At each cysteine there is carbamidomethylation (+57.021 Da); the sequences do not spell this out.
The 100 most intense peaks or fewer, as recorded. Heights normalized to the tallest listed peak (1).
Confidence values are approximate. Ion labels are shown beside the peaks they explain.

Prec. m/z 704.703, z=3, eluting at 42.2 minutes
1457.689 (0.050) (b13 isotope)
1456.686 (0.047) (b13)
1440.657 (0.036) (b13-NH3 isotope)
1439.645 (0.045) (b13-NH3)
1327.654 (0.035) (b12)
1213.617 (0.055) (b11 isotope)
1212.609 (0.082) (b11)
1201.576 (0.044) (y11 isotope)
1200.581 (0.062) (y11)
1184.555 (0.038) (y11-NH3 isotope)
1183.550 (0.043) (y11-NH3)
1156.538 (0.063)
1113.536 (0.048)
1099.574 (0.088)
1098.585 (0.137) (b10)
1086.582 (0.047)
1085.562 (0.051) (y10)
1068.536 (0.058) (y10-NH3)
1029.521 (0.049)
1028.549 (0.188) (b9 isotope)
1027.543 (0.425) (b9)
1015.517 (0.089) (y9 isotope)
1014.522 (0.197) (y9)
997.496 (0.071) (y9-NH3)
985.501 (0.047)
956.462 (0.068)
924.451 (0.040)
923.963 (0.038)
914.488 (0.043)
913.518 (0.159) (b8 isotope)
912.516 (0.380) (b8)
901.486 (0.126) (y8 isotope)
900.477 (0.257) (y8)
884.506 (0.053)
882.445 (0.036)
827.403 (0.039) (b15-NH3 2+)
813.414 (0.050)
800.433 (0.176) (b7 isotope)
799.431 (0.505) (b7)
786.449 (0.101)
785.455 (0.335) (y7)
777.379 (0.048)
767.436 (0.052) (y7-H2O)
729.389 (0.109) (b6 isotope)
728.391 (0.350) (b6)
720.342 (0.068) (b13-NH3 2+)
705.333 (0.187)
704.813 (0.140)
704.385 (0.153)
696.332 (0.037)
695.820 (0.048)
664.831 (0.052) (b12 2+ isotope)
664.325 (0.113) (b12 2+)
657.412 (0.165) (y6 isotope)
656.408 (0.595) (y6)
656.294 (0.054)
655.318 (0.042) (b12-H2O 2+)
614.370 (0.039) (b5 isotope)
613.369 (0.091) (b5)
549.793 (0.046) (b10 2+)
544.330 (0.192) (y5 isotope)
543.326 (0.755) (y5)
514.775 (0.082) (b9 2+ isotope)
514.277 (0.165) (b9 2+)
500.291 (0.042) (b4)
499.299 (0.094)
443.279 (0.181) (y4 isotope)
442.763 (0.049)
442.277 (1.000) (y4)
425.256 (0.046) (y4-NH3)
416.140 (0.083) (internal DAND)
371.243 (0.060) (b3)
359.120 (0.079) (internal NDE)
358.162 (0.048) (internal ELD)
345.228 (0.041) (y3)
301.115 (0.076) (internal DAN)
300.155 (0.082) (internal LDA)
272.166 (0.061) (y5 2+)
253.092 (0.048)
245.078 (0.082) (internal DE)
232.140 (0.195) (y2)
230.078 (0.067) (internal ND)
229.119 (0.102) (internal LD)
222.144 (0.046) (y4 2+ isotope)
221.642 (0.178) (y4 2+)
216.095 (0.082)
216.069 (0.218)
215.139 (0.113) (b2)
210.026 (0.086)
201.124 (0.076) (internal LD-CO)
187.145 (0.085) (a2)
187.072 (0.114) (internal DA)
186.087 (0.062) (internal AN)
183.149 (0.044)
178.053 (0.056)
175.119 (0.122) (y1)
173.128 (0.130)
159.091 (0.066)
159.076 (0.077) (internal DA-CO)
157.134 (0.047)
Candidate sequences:
1. TLRELDALDANDELTPLGR: 99%
Modified residues: none | Matched intensity: 81% | Backbone bonds with an ion: 17 of 18 | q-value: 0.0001 | Neutral mass: 2111.087 Da | Termini: one end was not made by the enzyme

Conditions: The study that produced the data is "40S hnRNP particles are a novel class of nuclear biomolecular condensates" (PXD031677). Sample from Homo sapiens. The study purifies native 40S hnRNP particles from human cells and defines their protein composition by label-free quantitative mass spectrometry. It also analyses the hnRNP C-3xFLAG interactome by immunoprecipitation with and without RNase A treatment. The protease used was trypsin.